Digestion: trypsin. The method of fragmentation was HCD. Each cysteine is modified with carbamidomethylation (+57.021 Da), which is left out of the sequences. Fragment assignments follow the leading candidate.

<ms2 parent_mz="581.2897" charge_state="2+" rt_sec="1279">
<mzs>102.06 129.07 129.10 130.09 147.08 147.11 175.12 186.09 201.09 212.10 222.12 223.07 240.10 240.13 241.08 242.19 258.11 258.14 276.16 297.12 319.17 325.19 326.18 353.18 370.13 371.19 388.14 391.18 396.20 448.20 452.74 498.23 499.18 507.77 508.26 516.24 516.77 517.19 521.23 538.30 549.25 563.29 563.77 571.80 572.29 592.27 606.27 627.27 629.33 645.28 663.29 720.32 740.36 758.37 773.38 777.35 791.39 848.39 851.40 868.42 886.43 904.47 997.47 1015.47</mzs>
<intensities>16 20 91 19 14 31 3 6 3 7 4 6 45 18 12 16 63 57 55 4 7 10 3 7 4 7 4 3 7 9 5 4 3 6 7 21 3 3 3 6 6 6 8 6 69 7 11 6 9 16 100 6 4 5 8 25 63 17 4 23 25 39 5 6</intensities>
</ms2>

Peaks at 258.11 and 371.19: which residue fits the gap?
The observed gap, 113.08, agrees with the residue mass of leucine or isoleucine (L/I), 113.08.

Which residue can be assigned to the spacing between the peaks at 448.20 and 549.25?
It works out to 101.05, which fits threonine (T) (residue mass 101.05).

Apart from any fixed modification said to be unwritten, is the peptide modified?
No reportable modification.

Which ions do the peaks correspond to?
147.11	y1
276.16	y2
391.18	y3
448.20	y4
549.25	y5
606.27	y6
663.29	y7
791.39	y8
396.20	y8^2
904.47	y9
452.74	y9^2
516.77	y10^2
258.11	b2
371.19	b3
886.43	b9
1015.47	b10
129.10	y1-H2O
130.09	y1-NH3
258.14	y2-H2O
645.28	y7-H2O
773.38	y8-H2O
507.77	y10-H2O^2
508.26	y10-NH3^2
240.10	b2-H2O
241.08	b2-NH3
353.18	b3-H2O
538.30	b5-H2O
868.42	b9-H2O
102.06	a1
572.29	p-H2O^2
242.19	internal-IK

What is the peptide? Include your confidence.
EQIKGGTGDEK
Reliability: 99%

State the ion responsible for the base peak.
The peak at m/z 663.29 comes from y7, that is, the last 7 residues (GGTGDEK), charge 1+.